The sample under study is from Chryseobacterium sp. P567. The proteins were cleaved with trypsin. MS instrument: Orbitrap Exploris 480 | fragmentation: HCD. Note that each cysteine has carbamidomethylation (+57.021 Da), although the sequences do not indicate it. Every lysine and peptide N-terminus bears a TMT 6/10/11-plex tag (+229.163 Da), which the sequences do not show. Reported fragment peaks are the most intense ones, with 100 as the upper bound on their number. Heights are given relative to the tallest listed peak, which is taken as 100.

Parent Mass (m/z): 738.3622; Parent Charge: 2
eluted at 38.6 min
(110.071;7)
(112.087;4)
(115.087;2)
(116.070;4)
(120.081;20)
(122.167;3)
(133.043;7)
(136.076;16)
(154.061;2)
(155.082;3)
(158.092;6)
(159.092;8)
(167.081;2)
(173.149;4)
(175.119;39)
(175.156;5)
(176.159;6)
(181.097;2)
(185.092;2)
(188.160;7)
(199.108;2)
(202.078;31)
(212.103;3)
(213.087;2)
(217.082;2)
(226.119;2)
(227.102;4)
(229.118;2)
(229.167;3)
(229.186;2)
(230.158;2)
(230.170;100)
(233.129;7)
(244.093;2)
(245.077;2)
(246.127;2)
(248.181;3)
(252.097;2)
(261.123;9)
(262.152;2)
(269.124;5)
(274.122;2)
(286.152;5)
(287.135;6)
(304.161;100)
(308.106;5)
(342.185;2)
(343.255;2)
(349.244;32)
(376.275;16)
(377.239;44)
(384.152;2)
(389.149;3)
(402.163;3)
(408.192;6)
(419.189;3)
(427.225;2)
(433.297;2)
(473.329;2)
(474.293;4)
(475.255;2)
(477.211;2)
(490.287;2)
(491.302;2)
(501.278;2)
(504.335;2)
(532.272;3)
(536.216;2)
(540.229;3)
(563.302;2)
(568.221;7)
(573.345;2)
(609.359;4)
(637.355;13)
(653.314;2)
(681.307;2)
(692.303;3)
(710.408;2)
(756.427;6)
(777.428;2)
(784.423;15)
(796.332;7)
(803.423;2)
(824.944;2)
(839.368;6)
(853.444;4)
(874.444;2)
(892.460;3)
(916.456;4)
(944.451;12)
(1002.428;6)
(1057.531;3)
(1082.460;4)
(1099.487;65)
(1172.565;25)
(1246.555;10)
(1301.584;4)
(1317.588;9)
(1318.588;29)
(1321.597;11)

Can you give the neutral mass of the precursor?
Result 1474.710 Da; calc: (m/z − 1.00728) × 2.

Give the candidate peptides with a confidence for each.
FPYFCIDER
ID confidence: 0.99

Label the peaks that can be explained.
cleaved tag 230.170, y2 304.161, y8 1099.487, b1 377.239, y1 175.119, a1 349.244, b7 1172.565, imm F 120.081, imm Y 136.076, b4 784.423, b3 637.355, b5 944.451, internal PY 261.123, internal PYFC 568.221, internal PY-CO 233.129, imm C(cam) 133.043, internal PYFCID 796.332, y6 839.368, y2-NH3 287.135, y7 1002.428, a4 756.427, y1-NH3 158.092, internal PYF 408.192, internal FC 308.106, y2-H2O 286.152, b2 474.293, y8-NH3 1082.460, a5 916.456, a3 609.359, imm R-NH3 112.087, internal CID 389.149, y5 692.303, y3-NH3 402.163, b6 1057.531, y3 419.189, y4 532.272, internal PYFCI 681.307, internal FCID 536.216, internal DE-CO 217.082, internal CI-CO 246.127, internal DE 245.077, internal CI 274.122, internal ID 229.118

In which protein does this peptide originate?
DUF3857 domain-containing protein (EU348_06140, A0A411DK98, Chryseobacterium indologenes), residues 431 to 439.